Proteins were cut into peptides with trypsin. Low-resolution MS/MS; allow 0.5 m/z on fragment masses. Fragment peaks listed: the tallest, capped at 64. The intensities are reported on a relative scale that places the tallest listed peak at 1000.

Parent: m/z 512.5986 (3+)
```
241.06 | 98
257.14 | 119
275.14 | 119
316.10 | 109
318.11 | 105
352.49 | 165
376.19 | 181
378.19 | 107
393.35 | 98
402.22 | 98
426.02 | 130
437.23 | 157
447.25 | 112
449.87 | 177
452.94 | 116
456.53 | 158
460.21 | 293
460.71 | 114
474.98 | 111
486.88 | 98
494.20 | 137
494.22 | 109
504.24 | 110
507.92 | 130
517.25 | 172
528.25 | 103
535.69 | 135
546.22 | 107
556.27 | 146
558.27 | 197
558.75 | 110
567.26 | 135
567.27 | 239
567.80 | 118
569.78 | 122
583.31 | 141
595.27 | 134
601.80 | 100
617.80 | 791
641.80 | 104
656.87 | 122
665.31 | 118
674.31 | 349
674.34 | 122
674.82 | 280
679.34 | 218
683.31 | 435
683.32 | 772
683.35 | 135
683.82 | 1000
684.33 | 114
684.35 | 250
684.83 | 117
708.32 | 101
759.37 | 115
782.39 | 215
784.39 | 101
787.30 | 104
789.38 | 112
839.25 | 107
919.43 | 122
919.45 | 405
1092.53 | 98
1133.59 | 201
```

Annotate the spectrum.
275.14 (y2 +QK), 376.19 (y3 +T), 447.25 (y4 +A), 782.39 (y7 +AYT), 919.45 (y8 +H), 460.21 (y8 2+), 517.25 (y9 2+ +I), 1133.59 (y10 +T), 567.27 (y10 2+), 617.80 (y11 2+ +T), 683.82 (y12 2+ +M), 504.24 (b5), 257.14 (y2-H2O), 674.31 (y12-H2O 2+)

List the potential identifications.
1. GLMTTIHAYTATQK, probability 0.99

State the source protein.
Glyceraldehyde-3-phosphate dehydrogenase (gapC, Q43311), residues 188 to 201.

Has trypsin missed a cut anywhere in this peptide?
Missed cleavages: none.